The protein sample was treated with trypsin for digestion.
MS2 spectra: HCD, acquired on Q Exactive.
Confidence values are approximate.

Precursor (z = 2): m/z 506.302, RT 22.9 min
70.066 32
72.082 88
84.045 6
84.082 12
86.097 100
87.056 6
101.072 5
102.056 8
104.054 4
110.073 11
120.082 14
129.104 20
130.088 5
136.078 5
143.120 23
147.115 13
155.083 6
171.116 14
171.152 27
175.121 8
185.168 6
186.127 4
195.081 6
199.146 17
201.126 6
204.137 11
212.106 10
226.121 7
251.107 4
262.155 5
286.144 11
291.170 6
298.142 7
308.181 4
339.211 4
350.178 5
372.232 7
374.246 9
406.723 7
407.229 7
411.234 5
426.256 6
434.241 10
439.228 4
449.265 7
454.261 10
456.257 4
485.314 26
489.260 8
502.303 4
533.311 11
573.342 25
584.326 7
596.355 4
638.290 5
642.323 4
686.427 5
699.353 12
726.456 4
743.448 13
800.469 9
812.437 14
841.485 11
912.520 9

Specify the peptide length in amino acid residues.
It has 9 residues.

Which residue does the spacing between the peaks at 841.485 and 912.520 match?
The peaks are 71.035 apart, matching alanine (A) with residue mass 71.037.

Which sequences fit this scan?
VADLQPQLK, 98%

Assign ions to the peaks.
imm P (70.066), imm V (72.082), imm Q-NH3 (84.045), imm K-NH3 (84.082), imm L/I (86.097), imm Q (101.072), y1-H2O (129.104), y1-NH3 (130.088), a2 (143.120), y1 (147.115), b2 (171.116), int(QP) (226.121), b3 (286.144), y4 (485.314), y5-NH3 (596.355), y6 (726.456), y7 (841.485), y8 (912.520)

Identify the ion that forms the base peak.
m/z 86.097 corresponds to imm L/I, i.e. the immonium ion of leucine or isoleucine.

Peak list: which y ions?
y1, y4, y6, y7 and y8.

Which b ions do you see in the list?
b2 and b3.